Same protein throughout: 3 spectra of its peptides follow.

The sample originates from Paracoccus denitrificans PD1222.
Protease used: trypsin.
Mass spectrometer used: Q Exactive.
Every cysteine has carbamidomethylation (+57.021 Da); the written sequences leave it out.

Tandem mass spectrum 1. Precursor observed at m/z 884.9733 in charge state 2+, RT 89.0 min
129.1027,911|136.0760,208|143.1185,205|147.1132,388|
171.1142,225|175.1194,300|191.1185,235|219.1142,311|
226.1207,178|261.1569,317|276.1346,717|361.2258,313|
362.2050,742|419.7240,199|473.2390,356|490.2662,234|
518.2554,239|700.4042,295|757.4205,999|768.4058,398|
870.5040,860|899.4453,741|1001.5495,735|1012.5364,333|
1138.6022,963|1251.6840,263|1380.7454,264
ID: FAGIELHMIGPLQTNK [secure, 99%]
What each peak is:
129.1027,911 "y(1)-H2O"|136.0760,208 "?"|143.1185,205 "internal GI-CO"|147.1132,388 "y(1)"|
171.1142,225 "internal GI"|175.1194,300 "?"|191.1185,235 "a(2)"|219.1142,311 "b(2)"|
226.1207,178 "?"|261.1569,317 "y(2)"|276.1346,717 "b(3)"|361.2258,313 "?"|
362.2050,742 "y(3)"|419.7240,199 "?"|473.2390,356 "y(4)-NH3"|490.2662,234 "y(4)"|
518.2554,239 "b(5)"|700.4042,295 "y(6)"|757.4205,999 "y(7)"|768.4058,398 "b(7)"|
870.5040,860 "y(8)"|899.4453,741 "b(8)"|1001.5495,735 "y(9)"|1012.5364,333 "b(9)"|
1138.6022,963 "y(10)"|1251.6840,263 "y(11)"|1380.7454,264 "y(12)"

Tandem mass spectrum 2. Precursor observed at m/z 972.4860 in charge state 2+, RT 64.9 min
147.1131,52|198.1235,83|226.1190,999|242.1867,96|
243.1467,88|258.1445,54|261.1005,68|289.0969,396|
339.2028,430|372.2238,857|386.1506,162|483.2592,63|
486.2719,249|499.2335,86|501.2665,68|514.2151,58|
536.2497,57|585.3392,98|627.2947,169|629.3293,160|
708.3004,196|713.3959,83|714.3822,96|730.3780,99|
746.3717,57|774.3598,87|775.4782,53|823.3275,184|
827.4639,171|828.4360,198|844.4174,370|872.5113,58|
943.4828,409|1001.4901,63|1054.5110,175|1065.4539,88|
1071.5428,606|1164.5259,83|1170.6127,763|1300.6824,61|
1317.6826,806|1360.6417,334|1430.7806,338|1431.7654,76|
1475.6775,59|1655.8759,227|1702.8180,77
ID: GACPQLFVQVNTGAEPQK [secure, 99%]
What each peak is:
147.1131,52 "y(1)"|198.1235,83 "internal PQ-CO"|226.1190,999 "internal PQ"|242.1867,96 "?"|
243.1467,88 "?"|258.1445,54 "y(2)-NH3"|261.1005,68 "a(3)"|289.0969,396 "b(3)"|
339.2028,430 "internal PQL"|372.2238,857 "y(3)"|386.1506,162 "b(4)"|483.2592,63 "y(4)-H2O"|
486.2719,249 "internal PQLF"|499.2335,86 "internal CPQL"|501.2665,68 "y(4)"|514.2151,58 "b(5)"|
536.2497,57 "?"|585.3392,98 "internal PQLFV"|627.2947,169 "b(6)"|629.3293,160 "y(6)"|
708.3004,196 "?"|713.3959,83 "internal PQLFVQ"|714.3822,96 "?"|730.3780,99 "y(7)"|
746.3717,57 "a(7)"|774.3598,87 "b(7)"|775.4782,53 "?"|823.3275,184 "?"|
827.4639,171 "?"|828.4360,198 "y(15)(2+)"|844.4174,370 "y(8)"|872.5113,58 "?"|
943.4828,409 "y(9)"|1001.4901,63 "b(9)"|1054.5110,175 "y(10)-NH3"|1065.4539,88 "?"|
1071.5428,606 "y(10)"|1164.5259,83 "?"|1170.6127,763 "y(11)"|1300.6824,61 "?"|
1317.6826,806 "y(12)"|1360.6417,334 "?"|1430.7806,338 "y(13)"|1431.7654,76 "?"|
1475.6775,59 "?"|1655.8759,227 "y(15)"|1702.8180,77 "?"

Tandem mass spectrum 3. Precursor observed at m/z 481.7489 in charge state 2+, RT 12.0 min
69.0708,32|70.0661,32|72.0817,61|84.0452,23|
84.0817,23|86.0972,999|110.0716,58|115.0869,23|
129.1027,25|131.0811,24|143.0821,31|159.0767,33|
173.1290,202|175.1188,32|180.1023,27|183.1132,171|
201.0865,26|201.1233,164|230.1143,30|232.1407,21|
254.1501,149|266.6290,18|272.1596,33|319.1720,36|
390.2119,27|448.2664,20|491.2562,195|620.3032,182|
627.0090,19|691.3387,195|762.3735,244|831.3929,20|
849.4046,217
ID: ISAAETASGR [secure, 99%]
What each peak is:
69.0708,32 "?"|70.0661,32 "?"|72.0817,61 "?"|84.0452,23 "immonium E-H2O"|
84.0817,23 "?"|86.0972,999 "immonium L/I"|110.0716,58 "?"|115.0869,23 "internal AA-CO"|
129.1027,25 "?"|131.0811,24 "internal SA-CO"|143.0821,31 "internal AA"|159.0767,33 "internal SA"|
173.1290,202 "a(2)"|175.1188,32 "y(1)"|180.1023,27 "?"|183.1132,171 "b(2)-H2O"|
201.0865,26 "internal AE"|201.1233,164 "b(2)"|230.1143,30 "internal SAA"|232.1407,21 "y(2)"|
254.1501,149 "b(3)-H2O"|266.6290,18 "?"|272.1596,33 "b(3)"|319.1720,36 "y(3)"|
390.2119,27 "y(4)"|448.2664,20 "?"|491.2562,195 "y(5)"|620.3032,182 "y(6)"|
627.0090,19 "?"|691.3387,195 "y(7)"|762.3735,244 "y(8)"|831.3929,20 "y(9)-H2O"|
849.4046,217 "y(9)"

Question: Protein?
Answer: Pyridoxal phosphate homeostasis protein (Pden_2762, A1B5Q2).

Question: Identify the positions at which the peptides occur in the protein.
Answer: ISAAETASGR (10-19), FAGIELHMIGPLQTNK (68-83), GACPQLFVQVNTGAEPQK (114-131).

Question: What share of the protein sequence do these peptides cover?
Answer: 44 of 217 residues, which is 20%.